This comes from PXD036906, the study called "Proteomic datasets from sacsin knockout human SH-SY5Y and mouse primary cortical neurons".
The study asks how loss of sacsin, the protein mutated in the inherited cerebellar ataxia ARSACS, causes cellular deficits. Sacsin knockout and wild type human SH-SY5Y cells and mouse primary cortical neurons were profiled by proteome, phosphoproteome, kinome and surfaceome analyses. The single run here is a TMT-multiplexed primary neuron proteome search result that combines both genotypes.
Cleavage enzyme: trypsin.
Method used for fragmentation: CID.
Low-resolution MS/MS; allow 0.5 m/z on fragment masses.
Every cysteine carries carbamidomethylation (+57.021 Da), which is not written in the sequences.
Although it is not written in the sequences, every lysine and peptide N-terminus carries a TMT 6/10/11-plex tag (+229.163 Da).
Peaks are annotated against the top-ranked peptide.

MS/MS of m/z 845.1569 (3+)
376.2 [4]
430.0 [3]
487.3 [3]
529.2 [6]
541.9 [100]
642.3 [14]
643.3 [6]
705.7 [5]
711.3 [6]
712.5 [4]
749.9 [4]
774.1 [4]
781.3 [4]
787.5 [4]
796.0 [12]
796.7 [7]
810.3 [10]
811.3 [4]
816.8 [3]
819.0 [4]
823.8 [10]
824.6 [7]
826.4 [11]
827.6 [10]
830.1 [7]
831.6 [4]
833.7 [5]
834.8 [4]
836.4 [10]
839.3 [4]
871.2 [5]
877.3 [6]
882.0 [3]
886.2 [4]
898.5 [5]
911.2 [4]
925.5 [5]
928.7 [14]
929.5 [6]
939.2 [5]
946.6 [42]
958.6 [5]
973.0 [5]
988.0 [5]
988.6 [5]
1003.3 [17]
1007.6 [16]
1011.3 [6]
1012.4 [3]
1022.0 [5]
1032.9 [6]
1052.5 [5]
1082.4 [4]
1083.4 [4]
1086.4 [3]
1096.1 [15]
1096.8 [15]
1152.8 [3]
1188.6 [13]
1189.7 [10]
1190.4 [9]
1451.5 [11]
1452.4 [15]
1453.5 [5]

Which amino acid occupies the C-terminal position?
K, lysine.

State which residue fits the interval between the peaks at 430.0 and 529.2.
Gap 99.2: valine (V), residue mass 99.1.

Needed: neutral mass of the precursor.
2532.449 Da; that is (m/z − 1.00728) times 3.

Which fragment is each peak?
mz,ion
376.2,y1
430.0,b2
529.2,b3
541.9,y7++
642.3,b4
643.3,b4 13C
810.3,b6 or b13++
946.6,y14++
1003.3,y15++
1052.5,y16++
1082.4,y7
1086.4,b8
1096.1,y17++
1451.5,b11

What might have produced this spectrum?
{"ISVLPAYLSYDAPWPVRK": "99%"}

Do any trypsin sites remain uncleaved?
1 missed: after R17.

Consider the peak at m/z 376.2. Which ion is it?
m/z 376.2 is labelled y1, which refers to the last residue (K), charge 1+.

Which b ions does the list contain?
b2, b3, b4, b8 and b11.

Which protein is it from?
Cleavage and polyadenylation specificity factor subunit 1 (Cpsf1, Q9EPU4), residues 996 to 1013.